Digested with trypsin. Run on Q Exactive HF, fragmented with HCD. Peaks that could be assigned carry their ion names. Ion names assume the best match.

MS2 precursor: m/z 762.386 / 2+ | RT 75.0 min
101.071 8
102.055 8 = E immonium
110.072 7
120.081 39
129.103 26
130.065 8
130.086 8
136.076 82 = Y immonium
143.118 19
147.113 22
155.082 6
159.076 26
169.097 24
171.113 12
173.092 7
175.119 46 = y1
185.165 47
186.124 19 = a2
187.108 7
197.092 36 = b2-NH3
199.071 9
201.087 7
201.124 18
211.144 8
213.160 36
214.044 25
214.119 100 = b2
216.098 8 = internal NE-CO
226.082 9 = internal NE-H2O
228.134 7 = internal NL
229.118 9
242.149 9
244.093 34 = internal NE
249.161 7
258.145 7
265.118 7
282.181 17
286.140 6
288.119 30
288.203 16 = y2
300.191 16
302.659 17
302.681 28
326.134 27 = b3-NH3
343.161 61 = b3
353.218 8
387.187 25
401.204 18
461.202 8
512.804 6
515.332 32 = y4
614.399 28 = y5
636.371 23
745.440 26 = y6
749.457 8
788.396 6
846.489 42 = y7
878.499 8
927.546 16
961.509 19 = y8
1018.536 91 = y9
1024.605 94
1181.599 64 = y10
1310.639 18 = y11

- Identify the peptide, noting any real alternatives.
  VNEYGDTMVNLIR
P(correct): 0.99

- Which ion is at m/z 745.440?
  m/z 745.440 is due to y6, that is, the last 6 residues (MVNLIR), charge 1+.

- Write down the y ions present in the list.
  y1, y2, y4, y5, y6, y7, y8, y9, y10 and y11.

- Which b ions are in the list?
  b2 and b3.

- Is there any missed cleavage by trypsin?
  No missed cleavages.